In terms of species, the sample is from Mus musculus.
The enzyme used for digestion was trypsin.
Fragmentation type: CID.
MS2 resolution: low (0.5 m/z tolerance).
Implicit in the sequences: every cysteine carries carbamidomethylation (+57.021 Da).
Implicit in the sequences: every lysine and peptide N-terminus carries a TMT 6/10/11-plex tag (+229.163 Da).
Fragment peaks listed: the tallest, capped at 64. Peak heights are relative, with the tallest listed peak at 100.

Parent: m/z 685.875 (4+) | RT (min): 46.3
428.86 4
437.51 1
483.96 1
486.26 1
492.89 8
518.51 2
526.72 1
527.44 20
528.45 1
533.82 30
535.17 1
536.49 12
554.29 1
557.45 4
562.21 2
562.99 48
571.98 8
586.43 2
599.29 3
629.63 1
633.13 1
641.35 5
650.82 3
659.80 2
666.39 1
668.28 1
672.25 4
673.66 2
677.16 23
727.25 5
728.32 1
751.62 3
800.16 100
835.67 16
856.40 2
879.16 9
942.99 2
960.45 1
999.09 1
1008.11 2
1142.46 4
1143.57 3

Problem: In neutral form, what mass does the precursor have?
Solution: 2739.471 Da, the result of (m/z minus 1.00728) times 4.

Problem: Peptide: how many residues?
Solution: A total of 20 residues.

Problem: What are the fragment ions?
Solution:
800.16 → y12^2+
533.82 → y12^3+
835.67 → y13^2+
557.45 → y13^3+
879.16 → y14^2+
672.25 → y16^3+
599.29 → b3
727.25 → b4
536.49 → b7^2+
1142.46 → b8
562.99 → y4 or b8-H2O^2+
728.32 → b4 iso1
1143.57 → b8 iso1

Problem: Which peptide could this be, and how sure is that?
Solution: QQLQEQSAPPSKPDGQLQFR
Posterior probability: 99%
Competing matches: none in contention

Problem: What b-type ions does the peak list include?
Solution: b3, b4, b7 and b8.

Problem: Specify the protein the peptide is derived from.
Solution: Nucleobindin-1 (Nucb1, Q02819), residues 400 to 419.